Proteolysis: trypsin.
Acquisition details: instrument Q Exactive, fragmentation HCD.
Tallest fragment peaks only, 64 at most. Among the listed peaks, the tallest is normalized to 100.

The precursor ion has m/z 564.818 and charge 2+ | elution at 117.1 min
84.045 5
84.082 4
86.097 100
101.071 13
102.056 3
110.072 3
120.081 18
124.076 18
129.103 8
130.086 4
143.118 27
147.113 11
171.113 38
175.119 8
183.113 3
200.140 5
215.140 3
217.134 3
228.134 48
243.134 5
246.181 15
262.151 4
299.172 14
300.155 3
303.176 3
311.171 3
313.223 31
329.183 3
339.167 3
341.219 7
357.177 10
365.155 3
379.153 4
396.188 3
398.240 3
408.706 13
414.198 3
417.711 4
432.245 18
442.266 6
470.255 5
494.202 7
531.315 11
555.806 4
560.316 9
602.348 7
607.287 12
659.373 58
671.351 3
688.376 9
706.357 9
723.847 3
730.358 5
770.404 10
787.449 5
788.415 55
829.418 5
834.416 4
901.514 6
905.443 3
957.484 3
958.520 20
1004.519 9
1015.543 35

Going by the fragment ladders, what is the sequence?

For the precursor at m/z 564.818 in charge state 2+, the neutral mass is 1127.621 Da.

y series (read from the C-terminus; start 19.018, water plus a proton):
y1 147.113: +128.095 = K
y2 246.181: +99.068 = V
y? 432.245: +186.064 = a mass that would fit W, or A + D, or E + G
y? 531.315: +99.070 = V
y? 602.348: +71.033 = A
y? 659.373: +57.025 = G
y? 788.415: +129.042 = E
y? 958.520: +170.105 = a mass that would fit A + V, or G + L/I
y? 1015.543: +57.023 = G
Step from the final y ion to the whole peptide (MH+): 113.09 = L/I

Start at 1.007 (a proton) and follow the b series from the N-terminus:
b2 171.113: +170.106 = a mass that would fit A + V, or G + L/I
b3 228.134: +57.021 = G
b4 341.219: +113.085 = L/I

These singly charged ions give only part of the sequence: LGGLEGAV[186.064 Da]VK. Each L may be isoleucine.

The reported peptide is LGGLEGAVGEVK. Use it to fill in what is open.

186.064: GE, 186.064 by calculation
The peptide's calculated mass is 1127.619 Da.

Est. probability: 99%
Peak labels: E-H2O immonium 84.045, K-NH3 immonium 84.082, L/I immonium 86.097, E immonium 102.056, y1-H2O 129.103, y1-NH3 130.086, a2 143.118, y1 147.113, b2 171.113, a3 200.140, internal-LE-CO 215.140, b3 228.134, internal-LE 243.134, y2 246.181, internal-GLE 300.155, a4 313.223, b4 341.219, internal-GGLE 357.177, y4 432.245, y5 531.315, y6 602.348, y7 659.373, y8-H2O 770.404, y8 788.415, y10 958.520, y11 1015.543